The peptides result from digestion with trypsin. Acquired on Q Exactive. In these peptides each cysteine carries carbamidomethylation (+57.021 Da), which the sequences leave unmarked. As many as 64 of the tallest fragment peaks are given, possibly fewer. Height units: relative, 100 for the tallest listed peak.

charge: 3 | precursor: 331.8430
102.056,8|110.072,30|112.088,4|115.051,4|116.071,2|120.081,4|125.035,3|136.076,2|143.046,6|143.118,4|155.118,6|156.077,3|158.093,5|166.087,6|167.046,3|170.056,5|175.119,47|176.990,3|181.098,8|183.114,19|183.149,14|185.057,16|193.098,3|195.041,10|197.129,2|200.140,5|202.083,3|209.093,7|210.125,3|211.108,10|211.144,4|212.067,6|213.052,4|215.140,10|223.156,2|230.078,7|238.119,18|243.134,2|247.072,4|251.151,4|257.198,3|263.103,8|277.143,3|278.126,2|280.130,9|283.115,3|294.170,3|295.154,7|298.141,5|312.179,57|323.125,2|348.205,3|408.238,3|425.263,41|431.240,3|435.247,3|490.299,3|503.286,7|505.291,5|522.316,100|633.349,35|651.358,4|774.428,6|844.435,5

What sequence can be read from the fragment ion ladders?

The precursor ion (m/z 331.8430, charge 3+) has a neutral mass of 992.507 Da.

Starting from water plus a proton (19.018), the y series reads from the C-terminus:
y1 175.119: +156.101 = R
y2 312.179: +137.060 = H
y3 425.263: +113.084 = L/I
y4 522.316: +97.053 = P
y5 651.358: +129.042 = E
Remainder from the last y ion to MH+: 342.16 = a gap (residues unknown)

Result: <gap 342.16>EPLHR, incomplete where a mass is shown. L is written for L/I.

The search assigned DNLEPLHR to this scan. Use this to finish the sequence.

The gap of 342.16 is DNL, calculated 342.154.
Calculated mass 992.504 Da; observed 992.507 Da.

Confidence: 99%
Matched peaks:
ion	m/z
y1 +R	175.12
y2 +H	312.18
y3 +L	425.26
y4 +P	522.32
y5 +E	651.36
b2 +DN	230.08
y1-NH3	158.09
y2-H2O	294.17
y2-NH3	295.15
y3-NH3	408.24
y4-NH3	505.29
y5-H2O	633.35
b2-H2O	212.07
b2-NH3	213.05
a2	202.08
int(PL-CO)	183.15
int(PL)	211.14
int(LE-CO)	215.14
int(LH-CO)	223.16
int(LE)	243.13
int(LH)	251.15
int(PLH)	348.21
E immonium	102.06
H immonium	110.07
R-NH3 immonium	112.09